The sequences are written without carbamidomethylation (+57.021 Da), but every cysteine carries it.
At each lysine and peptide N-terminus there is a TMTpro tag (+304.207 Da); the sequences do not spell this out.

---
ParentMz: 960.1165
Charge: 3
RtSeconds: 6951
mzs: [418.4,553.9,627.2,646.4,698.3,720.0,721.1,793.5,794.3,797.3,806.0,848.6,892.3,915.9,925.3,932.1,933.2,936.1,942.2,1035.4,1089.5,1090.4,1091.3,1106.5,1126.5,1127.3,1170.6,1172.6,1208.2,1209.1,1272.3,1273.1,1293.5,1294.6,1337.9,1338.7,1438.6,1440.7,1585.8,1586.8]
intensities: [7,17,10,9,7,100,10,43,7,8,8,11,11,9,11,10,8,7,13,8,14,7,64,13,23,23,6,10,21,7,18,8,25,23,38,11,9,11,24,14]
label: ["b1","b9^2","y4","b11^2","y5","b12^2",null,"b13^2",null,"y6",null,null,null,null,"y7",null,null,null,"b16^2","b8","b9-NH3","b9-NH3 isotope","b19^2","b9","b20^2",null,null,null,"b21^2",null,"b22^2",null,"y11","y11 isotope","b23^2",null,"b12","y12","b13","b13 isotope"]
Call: LSGGDDDAAGQFFPEAAQVAYQMW
Conf.: 90%
Mods: only the fixed ones
Formula: C123[13C]7H185N29[15N]2O41S
Error: +1.3 ppm
Backbone bonds with an ion: 14 of 23
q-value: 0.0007
Source protein: Annexin A6 (ANXA6, P08133)

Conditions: This one is from Homo sapiens. Conditions of this sample: material: retina (macular punch inferior to fovea); mixed in multiplex: post-mortem interval 12 h and 18 h, 7 donors; fraction: high pH fraction 25% acetonitrile. Proteins were proteolysed with trypsin. Acquisition: CID on Orbitrap Eclipse. Fragment masses are of low resolution, good to about 0.5 m/z.